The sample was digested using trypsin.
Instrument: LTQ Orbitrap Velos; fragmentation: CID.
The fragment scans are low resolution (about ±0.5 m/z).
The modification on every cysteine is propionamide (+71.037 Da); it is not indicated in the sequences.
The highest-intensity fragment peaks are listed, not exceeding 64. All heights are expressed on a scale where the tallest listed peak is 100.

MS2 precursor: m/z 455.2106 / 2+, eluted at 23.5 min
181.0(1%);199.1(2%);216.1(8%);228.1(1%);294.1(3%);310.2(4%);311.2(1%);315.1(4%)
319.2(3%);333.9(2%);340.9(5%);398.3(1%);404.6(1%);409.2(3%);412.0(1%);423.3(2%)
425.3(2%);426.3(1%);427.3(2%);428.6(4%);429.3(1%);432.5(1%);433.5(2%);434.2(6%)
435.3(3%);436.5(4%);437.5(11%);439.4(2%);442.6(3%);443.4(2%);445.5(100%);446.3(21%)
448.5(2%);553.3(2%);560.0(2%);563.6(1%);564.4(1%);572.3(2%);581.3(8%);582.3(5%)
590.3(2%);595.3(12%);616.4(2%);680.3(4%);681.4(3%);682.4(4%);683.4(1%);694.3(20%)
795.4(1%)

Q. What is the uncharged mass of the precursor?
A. Using (m/z − 1.00728) × 2, the mass is 908.407 Da.

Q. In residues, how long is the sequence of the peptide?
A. A total of 7 residues.

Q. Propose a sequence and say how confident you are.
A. SQVWDM[+15.9949]K
Confidence in the match: 0.99

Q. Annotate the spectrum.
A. b2+ at 216.1, y2+ at 294.1, b3+ at 315.1, y3+ at 409.2, precursor-H2O++ at 446.3, y4+ at 595.3, b5+ at 616.4, y5+ at 694.3

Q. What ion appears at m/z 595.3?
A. It is y4+ at m/z 595.3: the last 4 residues (WDMK), charge 1+.

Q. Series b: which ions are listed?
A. b2, b3 and b5.

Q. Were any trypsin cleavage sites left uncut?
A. No missed sites.